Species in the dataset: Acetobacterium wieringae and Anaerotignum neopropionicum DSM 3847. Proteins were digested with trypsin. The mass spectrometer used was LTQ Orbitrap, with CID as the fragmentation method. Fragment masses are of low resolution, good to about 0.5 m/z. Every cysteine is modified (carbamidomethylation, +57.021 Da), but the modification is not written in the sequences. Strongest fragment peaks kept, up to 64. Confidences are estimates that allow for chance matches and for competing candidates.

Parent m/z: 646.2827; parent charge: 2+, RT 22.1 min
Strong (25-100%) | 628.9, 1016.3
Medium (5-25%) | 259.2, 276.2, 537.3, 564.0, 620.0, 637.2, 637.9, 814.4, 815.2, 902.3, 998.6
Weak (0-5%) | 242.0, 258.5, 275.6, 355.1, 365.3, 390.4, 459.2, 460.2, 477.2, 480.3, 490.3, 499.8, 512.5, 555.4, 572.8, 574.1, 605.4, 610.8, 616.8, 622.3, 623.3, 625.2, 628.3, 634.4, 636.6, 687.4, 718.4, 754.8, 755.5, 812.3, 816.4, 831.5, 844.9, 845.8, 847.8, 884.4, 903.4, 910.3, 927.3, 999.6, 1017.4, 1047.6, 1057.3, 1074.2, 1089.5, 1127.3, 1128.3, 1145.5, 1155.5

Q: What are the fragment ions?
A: 259.2 -> b2-NH3 | 276.2 -> b2 | 365.3 -> y3 | 390.4 -> b3 | 477.2 -> b4 | 537.3 -> y5 | 572.8 -> y10^2 | 637.2 -> parent-H2O^2 | 755.5 -> b6 | 815.2 -> y7 | 902.3 -> y8 | 903.4 -> y8+i | 927.3 -> b8 | 998.6 -> y9-H2O | 1016.3 -> y9 | 1017.4 -> y9+i | 1128.3 -> b10-NH3 | 1145.5 -> b10

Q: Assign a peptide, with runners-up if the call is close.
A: FQNSYDGDFAK
Est. probability: 0.99
Next best: none

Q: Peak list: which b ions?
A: b2, b3, b4, b6, b8 and b10.